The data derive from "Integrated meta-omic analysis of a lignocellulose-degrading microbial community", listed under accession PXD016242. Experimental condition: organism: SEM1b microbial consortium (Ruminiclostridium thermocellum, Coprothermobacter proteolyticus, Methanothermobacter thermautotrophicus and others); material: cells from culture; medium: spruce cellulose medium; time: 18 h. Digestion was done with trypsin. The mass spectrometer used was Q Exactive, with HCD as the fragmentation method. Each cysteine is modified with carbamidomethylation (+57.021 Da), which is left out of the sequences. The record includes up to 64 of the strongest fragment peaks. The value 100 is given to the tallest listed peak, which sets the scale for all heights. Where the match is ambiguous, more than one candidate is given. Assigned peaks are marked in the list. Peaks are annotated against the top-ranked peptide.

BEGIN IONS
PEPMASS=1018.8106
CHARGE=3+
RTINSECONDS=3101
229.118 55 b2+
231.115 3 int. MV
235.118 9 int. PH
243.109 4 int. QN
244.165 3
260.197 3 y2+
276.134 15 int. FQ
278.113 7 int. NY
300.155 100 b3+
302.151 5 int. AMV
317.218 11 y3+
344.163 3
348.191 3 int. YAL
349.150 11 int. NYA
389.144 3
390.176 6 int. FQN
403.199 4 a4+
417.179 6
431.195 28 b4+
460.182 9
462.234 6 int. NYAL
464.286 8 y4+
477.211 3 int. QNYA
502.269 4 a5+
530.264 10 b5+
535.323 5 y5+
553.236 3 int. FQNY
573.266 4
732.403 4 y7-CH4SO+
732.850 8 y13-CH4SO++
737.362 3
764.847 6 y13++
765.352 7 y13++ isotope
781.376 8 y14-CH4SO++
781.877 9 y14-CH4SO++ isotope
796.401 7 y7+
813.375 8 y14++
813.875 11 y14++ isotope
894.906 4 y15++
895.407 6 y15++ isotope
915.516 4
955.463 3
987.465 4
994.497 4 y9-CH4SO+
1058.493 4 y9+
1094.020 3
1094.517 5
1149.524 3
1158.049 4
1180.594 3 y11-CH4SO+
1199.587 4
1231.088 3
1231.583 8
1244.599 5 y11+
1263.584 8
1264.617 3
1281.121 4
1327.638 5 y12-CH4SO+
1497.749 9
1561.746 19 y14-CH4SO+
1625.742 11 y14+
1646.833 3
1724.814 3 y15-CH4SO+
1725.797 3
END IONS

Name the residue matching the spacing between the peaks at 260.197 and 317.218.
Delta = 57.021; match: glycine (G) (residue mass 57.021).

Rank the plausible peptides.
DIAMVFQNYALYPHM[Oxidation]SVFDNM[Oxidation]AFGLK (prob. 0.99)

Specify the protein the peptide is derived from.
ABC transporter related protein (Cthe_1862, A3DGK4, Acetivibrio thermocellus), residues 77 to 102.

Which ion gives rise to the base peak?
Identity of m/z 300.155: b3+ - the first 3 residues (DIA), charge 1+.